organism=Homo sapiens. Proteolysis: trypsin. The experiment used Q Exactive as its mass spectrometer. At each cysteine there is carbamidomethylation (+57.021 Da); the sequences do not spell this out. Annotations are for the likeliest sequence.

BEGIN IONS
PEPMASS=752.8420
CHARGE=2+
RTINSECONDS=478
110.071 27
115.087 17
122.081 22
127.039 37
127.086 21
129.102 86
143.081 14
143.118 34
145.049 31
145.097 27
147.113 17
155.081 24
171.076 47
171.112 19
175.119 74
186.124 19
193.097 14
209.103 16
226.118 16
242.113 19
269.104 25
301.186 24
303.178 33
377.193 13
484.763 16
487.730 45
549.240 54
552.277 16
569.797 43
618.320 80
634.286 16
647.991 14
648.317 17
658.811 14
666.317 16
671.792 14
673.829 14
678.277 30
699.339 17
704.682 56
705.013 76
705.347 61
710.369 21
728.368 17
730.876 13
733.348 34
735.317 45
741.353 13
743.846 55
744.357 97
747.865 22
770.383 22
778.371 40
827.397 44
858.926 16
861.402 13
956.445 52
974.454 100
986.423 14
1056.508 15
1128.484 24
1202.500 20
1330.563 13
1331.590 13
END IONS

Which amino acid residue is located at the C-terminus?
The residue is arginine (R).

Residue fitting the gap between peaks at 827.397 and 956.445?
Observed difference: 129.048. Matching residue: glutamate (E). Residue mass: 129.043.

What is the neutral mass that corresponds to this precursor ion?
The m/z less the proton mass (1.00728), all multiplied by 2, is 1503.669 Da.

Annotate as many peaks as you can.
175.119 [y_1+ +R], 303.178 [y_3+ +GA], 770.383 [y_8+], 827.397 [y_9+ +G], 956.445 [y_10+ +E], 1128.484 [y_12+ +GD], 377.193 [b_3+ +GYR], 549.240 [b_5+ +GD], 678.277 [b_6+ +E], 735.317 [b_7+ +G], 986.423 [b_10+ +PPG], 1202.500 [b_12+ +SE], 1330.563 [b_14+ +GA], 634.286 [y_13-NH3++], 193.097 [a_2+], 743.846 [p-H2O++], 242.113 [internal-PGS]

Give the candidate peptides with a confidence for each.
{"GYRGDEGPPGSEGAR": 0.99}

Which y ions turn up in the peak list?
y1, y3, y8, y9, y10 and y12.